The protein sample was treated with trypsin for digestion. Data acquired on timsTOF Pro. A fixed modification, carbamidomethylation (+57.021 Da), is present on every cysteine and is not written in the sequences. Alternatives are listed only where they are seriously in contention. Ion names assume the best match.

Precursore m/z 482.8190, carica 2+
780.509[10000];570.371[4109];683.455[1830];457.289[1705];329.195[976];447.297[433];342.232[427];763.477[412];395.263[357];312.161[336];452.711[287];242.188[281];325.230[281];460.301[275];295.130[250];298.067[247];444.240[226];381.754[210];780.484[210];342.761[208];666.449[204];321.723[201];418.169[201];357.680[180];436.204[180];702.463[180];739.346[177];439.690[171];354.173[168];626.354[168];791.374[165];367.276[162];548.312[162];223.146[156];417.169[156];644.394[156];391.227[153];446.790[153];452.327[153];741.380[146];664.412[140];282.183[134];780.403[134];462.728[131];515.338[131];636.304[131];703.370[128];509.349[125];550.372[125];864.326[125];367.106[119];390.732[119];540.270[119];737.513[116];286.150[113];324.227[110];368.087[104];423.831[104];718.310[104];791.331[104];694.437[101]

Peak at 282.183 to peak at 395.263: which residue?
The gap amounts to 113.080; the matching residue is leucine or isoleucine (L/I) at residue mass 113.084.

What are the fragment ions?
329.195 (y3) | 457.289 (y4) | 570.371 (y5) | 683.455 (y6) | 342.232 (y6++) | 780.509 (y7) | 447.297 (y8++) | 282.183 (b3) | 395.263 (b4) | 312.161 (y3-NH3) | 763.477 (y7-NH3) | 242.188 (internal LK) | 324.227 (internal LPL) | 452.327 (internal PLLK)

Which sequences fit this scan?
ALPLLKPGR (almost certain)